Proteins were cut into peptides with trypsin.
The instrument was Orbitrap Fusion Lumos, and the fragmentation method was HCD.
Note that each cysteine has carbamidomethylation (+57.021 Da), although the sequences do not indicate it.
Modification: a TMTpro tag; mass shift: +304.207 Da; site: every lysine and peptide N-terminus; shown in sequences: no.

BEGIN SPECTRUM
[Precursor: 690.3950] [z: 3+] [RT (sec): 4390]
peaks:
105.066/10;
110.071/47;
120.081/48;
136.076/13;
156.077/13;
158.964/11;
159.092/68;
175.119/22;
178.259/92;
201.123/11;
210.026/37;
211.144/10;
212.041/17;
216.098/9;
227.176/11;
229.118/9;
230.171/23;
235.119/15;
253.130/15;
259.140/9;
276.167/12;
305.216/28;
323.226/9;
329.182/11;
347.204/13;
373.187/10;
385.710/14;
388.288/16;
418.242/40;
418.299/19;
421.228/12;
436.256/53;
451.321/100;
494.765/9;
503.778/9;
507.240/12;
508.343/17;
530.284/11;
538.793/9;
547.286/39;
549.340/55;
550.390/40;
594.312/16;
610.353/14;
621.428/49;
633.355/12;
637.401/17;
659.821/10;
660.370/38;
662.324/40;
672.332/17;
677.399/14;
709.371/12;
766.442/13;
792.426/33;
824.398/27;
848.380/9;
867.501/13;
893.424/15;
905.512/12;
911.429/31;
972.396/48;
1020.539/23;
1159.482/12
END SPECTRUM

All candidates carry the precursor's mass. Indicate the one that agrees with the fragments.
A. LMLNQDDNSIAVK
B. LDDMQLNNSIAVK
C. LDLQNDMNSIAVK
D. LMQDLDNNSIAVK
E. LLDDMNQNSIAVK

Option D.

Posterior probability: 0.90
Fragment annotation: {"451.321": "y1", "550.390": "y2", "621.428": "y3", "418.299": "b1", "549.340": "b2", "677.399": "b3", "792.426": "b4", "905.512": "b5", "1020.539": "b6", "660.370": "b3-17", "305.216": "intact tag"}